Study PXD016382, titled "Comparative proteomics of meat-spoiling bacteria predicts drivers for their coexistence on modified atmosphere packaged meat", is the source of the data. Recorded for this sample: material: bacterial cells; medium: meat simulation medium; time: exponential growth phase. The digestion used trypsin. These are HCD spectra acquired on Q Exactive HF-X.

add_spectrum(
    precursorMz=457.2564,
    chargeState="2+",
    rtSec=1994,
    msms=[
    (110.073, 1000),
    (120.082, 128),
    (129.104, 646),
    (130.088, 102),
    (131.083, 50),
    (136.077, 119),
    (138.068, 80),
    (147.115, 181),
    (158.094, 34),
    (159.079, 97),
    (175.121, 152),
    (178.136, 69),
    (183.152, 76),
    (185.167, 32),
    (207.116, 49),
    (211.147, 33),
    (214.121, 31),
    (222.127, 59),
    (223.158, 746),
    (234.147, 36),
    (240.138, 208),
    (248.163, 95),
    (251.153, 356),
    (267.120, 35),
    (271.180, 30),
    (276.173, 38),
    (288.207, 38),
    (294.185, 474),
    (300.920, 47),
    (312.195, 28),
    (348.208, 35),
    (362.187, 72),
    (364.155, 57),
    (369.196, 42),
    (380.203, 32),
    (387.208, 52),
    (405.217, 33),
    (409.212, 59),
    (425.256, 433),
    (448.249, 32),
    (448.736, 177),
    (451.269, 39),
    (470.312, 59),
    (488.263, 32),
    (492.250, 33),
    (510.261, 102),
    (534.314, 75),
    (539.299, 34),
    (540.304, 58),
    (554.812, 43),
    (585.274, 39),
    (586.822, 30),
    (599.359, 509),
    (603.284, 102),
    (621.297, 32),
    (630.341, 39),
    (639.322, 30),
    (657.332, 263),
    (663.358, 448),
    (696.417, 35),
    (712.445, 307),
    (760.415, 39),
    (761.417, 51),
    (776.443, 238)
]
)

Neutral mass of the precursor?
It comes to 912.498 Da, via (m/z − 1.00728) × 2.

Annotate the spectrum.
m/z 175.121: y1 +R
m/z 288.207: y2 +I
m/z 534.314: y4 +VM(ox)
m/z 663.358: y5 +E
m/z 776.443: y6 +I
m/z 251.153: b2 +HI
m/z 240.138: b4 2+ +EV
m/z 158.094: y1-NH3
m/z 271.180: y2-NH3
m/z 470.312: y4-CH4SO
m/z 599.359: y5-CH4SO
m/z 712.445: y6-CH4SO
m/z 362.187: b3-H2O
m/z 223.158: a2
m/z 425.256: prec-CH4SO 2+
m/z 448.249: prec-H2O 2+
m/z 110.073: immonium H

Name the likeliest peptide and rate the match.
HIEVM(ox)IR [0.99]
Looks chimeric with: EKFTDFK [z=2] - y1 147.115, y2 294.185, b3 405.217, y3 409.212, y4 510.261, b5 621.297, y5 657.332